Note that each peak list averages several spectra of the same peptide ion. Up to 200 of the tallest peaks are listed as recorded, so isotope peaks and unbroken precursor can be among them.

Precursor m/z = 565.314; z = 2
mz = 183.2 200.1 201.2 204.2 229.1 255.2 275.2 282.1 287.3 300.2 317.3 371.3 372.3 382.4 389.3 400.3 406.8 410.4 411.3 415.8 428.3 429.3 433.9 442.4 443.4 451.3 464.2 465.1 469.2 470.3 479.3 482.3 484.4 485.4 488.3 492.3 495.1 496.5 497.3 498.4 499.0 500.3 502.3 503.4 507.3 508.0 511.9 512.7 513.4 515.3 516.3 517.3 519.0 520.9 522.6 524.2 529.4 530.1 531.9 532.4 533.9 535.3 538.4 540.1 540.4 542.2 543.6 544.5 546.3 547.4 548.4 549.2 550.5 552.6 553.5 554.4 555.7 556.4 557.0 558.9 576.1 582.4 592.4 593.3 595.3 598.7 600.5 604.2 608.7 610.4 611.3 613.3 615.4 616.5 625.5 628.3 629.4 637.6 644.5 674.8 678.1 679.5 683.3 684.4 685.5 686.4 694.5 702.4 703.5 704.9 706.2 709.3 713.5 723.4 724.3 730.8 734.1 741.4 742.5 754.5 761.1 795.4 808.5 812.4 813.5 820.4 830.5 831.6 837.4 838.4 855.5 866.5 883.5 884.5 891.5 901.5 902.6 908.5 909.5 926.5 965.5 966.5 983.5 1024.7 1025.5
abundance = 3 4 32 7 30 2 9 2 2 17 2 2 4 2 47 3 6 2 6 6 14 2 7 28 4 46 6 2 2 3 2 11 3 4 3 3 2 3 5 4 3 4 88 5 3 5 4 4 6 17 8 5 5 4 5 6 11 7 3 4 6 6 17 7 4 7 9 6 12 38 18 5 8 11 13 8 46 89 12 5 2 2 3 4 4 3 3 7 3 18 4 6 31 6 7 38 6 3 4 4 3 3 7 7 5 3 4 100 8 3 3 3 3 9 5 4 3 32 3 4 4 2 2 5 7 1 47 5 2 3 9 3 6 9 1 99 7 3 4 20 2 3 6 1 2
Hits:
1. DIAQSIINAGK | very high
Bonds covered: 9 of 10
Annotated peaks:
201.2: a2
204.2: y2
229.1: b2
275.2: y3
300.2: b3
389.3: y4
428.3: b4
429.3: b4 iso1
442.4: y9-H2O²⁺
451.3: y9²⁺
502.3: y5
503.4: y5 iso1
515.3: b5
556.4: p-H2O²⁺
610.4: b6-H2O
615.4: y6
616.5: y6 iso1
628.3: b6
629.4: b6 iso1
684.4: y7-H2O
702.4: y7
703.5: y7 iso1
723.4: b7-H2O
741.4: b7
742.5: b7 iso1
813.5: y8-NH3
830.5: y8
831.6: y8 iso1
838.4: b8-NH3
855.5: b8
883.5: y9-H2O
884.5: y9-NH3
901.5: y9
902.6: y9 iso1
908.5: b9-H2O
909.5: b9-NH3
926.5: b9
965.5: b10-H2O
966.5: b10-NH3
983.5: b10

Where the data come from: The sample under study is from Schizosaccharomyces pombe. The peptide ions were fragmented by CID. Fragment m/z values are accurate only to about 0.5.